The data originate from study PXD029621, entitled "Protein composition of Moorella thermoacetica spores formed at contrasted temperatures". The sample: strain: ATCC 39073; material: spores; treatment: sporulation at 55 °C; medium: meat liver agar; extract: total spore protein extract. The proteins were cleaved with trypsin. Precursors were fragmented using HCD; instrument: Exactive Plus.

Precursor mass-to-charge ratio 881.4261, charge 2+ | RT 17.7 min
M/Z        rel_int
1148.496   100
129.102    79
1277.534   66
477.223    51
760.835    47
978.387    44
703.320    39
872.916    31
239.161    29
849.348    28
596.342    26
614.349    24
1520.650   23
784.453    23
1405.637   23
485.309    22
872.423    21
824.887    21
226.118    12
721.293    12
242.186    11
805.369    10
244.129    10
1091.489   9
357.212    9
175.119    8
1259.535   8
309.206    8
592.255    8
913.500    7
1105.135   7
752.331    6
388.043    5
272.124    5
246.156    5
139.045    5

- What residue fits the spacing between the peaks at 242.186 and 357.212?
  The gap amounts to 115.026; the matching residue is aspartate (D) at residue mass 115.027.

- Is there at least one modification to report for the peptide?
  Yes. The peptide carries the following: carbamidomethylation on C12.

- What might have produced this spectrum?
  {"LKDKEGLEQEDC[Carbamidomethyl]AAR": 0.99}

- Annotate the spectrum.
  1148.496 y10 | 1277.534 y11 | 477.223 y4 | 760.835 y13++ | 978.387 y8 | 703.320 y12++ | 872.916 precursor-NH3++ | 849.348 y7 | 596.342 b5-H2O | 614.349 b5 | 1520.650 y13 | 784.453 b7 | 1405.637 y12 | 485.309 b4 | 872.423 precursor-H2O++ | 824.887 y14++ | 721.293 y6 | 242.186 b2 | 244.129 KD internal | 1091.489 y9 | 357.212 b3 | 175.119 y1 | 1259.535 y11-H2O | 592.255 y5 | 913.500 b8 | 752.331 y13-NH3++ | 246.156 y2

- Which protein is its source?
  UPF0251 protein Moth_1655 (Moth_1655, Q2RHY2), residues 44 to 58; it is shared, with other genes numbering 2.

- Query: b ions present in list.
  b2, b3, b4, b5, b7 and b8.

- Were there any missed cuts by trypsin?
  Count: 2. Location: after K2 and K4.